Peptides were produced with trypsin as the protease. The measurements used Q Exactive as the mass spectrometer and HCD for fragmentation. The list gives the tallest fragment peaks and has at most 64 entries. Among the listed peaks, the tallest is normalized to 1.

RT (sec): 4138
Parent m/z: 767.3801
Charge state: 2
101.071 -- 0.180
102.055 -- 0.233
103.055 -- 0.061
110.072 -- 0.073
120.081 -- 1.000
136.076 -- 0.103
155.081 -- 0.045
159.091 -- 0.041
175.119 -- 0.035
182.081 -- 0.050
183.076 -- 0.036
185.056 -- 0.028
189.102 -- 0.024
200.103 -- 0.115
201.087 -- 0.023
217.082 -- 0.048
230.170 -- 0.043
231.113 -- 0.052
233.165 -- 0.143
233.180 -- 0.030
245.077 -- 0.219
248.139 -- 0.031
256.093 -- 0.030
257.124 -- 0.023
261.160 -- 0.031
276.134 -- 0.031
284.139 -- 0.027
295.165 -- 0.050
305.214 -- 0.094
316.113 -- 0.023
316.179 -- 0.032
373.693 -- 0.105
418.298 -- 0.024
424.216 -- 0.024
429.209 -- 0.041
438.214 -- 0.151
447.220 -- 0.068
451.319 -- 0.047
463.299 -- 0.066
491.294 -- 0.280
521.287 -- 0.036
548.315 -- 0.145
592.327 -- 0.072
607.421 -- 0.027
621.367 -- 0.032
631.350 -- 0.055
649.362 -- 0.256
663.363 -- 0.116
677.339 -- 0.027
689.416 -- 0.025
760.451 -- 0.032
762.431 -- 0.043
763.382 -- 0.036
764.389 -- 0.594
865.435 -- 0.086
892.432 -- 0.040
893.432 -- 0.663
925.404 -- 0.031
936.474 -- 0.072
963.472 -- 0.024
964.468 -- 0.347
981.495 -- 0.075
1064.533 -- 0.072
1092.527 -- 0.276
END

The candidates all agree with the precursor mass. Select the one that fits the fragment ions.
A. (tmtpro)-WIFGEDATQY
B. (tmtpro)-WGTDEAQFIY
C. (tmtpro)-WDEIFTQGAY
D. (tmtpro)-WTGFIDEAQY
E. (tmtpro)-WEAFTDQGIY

Candidate B. b and y ions matched: 2 for A, 9 for B, 2 for C, 3 for D and 3 for E.

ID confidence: high, 99%
Matched peaks:
101.071: imm Q
102.055: imm E
120.081: imm F
136.076: imm Y
159.091: imm W
182.081: y1
183.076: EA-H2O internal
200.103: AQ internal
201.087: EA internal
217.082: TD internal
233.165: FI-CO internal
245.077: DE internal
248.139: QF-CO internal
261.160: FI internal
276.134: QF internal
295.165: y2
305.214: whole tag
316.113: DEA internal
463.299: a1
491.294: b1
548.315: b2
621.367: a3
631.350: b3-H2O
649.362: b3
764.389: b4
865.435: a5
893.432: b5
936.474: a6
964.468: b6
1064.533: a7
1092.527: b7